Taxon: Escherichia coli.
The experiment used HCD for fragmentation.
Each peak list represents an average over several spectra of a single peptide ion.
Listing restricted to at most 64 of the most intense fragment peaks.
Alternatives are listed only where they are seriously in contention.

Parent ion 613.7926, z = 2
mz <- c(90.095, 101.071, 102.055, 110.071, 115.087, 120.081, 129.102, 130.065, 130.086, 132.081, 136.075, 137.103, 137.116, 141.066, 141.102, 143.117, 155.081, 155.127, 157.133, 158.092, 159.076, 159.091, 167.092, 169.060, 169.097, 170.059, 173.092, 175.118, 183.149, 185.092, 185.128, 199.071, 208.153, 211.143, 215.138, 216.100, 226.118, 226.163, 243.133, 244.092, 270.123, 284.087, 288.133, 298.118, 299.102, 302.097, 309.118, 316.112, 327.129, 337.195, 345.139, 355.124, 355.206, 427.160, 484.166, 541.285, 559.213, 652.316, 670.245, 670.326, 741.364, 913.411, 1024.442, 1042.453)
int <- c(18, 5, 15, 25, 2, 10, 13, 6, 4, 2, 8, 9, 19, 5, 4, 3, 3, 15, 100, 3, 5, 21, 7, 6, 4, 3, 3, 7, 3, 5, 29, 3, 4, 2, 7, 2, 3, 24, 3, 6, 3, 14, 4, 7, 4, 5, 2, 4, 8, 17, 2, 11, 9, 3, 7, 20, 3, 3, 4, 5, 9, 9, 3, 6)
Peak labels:
y1 155.127
y2 226.163
y3 355.206
y4 541.285
y5 670.326
y6 741.364
y8 913.411
y9 1042.453
b2 185.128
y1-H2O 137.116
y2-H2O 208.153
y3-H2O 337.195
y5-H2O 652.316
y9-H2O 1024.442
a2 157.133
internal LE-CO 215.138
internal LE 243.133
internal GDA 244.092
internal EGD-H2O 284.087
internal EGD 302.097
internal DAE 316.112
imm(E) 102.055
imm(W) 159.091
Putative IDs: {"ALEGDAEWEAK[Label:13C(6)15N(2)]": "confident"}
PTMs: a heavy SILAC label on K11; Chemical formula: C47[13C]6H79N11[15N]2O20; Calculated mass: 1225.5706 Da; Matched intensity: 60%; Bonds covered: 8 of 10; Order not fixed by the main ion series: A1-L2, G4-D5